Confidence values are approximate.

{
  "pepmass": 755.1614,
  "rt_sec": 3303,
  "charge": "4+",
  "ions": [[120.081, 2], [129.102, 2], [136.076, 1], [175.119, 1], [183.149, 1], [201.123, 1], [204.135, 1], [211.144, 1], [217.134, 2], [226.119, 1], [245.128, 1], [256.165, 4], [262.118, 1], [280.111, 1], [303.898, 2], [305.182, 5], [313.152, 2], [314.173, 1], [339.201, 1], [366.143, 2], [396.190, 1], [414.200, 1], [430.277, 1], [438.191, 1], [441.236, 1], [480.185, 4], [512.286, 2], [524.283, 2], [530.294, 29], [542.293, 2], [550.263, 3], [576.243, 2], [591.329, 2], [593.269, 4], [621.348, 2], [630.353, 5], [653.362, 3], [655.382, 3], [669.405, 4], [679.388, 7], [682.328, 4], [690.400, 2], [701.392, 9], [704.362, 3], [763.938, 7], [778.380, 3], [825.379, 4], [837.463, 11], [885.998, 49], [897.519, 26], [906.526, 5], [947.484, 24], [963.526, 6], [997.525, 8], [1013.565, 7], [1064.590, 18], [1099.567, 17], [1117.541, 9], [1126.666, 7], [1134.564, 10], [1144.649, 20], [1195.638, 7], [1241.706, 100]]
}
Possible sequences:
* W(+31.99)FNLKPGSATLPFFGVRPVILDPQTGK (0.40)
* none of these (0.60)
Peak annotations: 885.998 is y16++; 530.294 is y5; 837.463 is y15++; 1134.564 is b10; 1117.541 is b10-NH3; 763.938 is y14++; 305.182 is y3; 480.185 is b3; 593.269 is b4; 690.400 is y13++; 120.081 is F immonium; 576.243 is b4-NH3; 512.286 is y5-H2O; 313.152 is int PGSA; 129.102 is y1-H2O; 366.143 is b2; 414.200 is int PGSAT; 204.135 is y2

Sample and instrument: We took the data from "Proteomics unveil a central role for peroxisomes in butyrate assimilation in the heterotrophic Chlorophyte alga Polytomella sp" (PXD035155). Sampled organism(s): Polytomella sp. SAG 198.80. Conditions of this sample: strain: SAG 198.80; material: cells; medium: HBP medium with butyrate (1 gC/L); time: exponential growth phase. The peptides result from digestion with trypsin. The peptides were measured on Q Exactive HF.